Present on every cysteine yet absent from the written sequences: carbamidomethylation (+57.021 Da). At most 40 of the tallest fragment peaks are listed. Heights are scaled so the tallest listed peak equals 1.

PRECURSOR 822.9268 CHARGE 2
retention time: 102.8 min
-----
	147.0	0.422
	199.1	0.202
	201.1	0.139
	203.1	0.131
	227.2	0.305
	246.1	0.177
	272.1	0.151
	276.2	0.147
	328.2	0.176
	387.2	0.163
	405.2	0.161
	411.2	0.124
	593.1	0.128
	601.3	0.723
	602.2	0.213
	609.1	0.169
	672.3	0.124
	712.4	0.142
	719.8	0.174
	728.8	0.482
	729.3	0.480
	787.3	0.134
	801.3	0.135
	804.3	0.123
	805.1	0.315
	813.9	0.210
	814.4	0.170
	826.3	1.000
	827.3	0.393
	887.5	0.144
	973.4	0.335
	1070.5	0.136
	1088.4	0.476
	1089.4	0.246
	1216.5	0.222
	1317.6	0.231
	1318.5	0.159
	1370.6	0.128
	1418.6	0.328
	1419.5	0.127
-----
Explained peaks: 147.0 y1 +K, 276.2 y2 +E, 405.2 y3 +E, 601.3 y5 +PV, 729.3 y6 +Q, 826.3 y7 +P, 973.4 y8 +F, 1088.4 y9 +D, 1216.5 y10 +Q, 1317.6 y11 +T, 1418.6 y12 +T, 227.2 b2 +LL, 328.2 b3 +T, 672.3 b6 +TQD, 387.2 y3-H2O, 712.4 y6-NH3, 1070.5 y9-H2O, 411.2 b4-H2O, 801.3 b7-H2O, 199.1 a2, 813.9 precursor-H2O^2, 602.2 y5 13C, 827.3 y7 13C, 1089.4 y9 13C, 1318.5 y11 13C, 1419.5 y12 13C
Sequences that fit:
* LLTTQDFPQPVEEK - almost certain
Modified residues: none
Formula: C74H117N17O25
Theoretical neutral mass: 1643.8407 Da
Precursor error: -1.0 ppm
Backbone bonds with an ion: 11 of 13
Protein match: Ubiquinol-cytochrome c reductase complex assembly factor 1 (Uqcc1, Q9CWU6)
Protein's organism: Mus musculus
Residues the ladder does not order: P10-V11

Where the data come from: Species of origin: Mus musculus. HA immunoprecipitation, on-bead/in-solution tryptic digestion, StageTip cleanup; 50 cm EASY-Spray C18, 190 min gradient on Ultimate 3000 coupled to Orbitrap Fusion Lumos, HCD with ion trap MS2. Protease: trypsin. Precursors were fragmented using HCD; instrument: Orbitrap Fusion Lumos. Fragment masses are of low resolution, good to about 0.5 m/z.